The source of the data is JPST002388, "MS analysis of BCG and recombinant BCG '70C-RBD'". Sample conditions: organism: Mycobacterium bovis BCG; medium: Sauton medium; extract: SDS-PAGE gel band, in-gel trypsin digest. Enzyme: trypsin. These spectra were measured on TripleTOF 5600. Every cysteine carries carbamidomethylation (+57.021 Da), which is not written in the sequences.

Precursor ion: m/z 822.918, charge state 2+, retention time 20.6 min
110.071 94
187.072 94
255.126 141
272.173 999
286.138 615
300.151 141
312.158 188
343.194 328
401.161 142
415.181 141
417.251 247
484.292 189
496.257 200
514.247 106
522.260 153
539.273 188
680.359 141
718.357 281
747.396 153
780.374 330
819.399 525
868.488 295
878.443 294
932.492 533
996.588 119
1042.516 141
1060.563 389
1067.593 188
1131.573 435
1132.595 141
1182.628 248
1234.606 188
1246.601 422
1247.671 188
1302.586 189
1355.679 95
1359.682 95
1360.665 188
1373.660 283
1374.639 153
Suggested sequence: VGELDAQLTDM(ox)LAPR
Certainty: 0.99
Molecular formula: C69H117N19O25S
Share of listed intensity explained: 57%
Bonds covered: 9 of 14
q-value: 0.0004
Observed mass: 1643.821 Da
Fragment annotation: 187.072 -> int(GE); 272.173 -> y(2); 286.138 -> b(3); 415.181 -> int(GELD); 514.247 -> b(5); 522.260 -> y(9)-NH3(2+); 680.359 -> y(12)(2+); 718.357 -> y(6); 819.399 -> y(7); 868.488 -> y(8)-CH4SO; 932.492 -> y(8); 1042.516 -> b(10); 1060.563 -> y(9); 1131.573 -> y(10); 1246.601 -> y(11); 1359.682 -> y(12); 1373.660 -> b(13)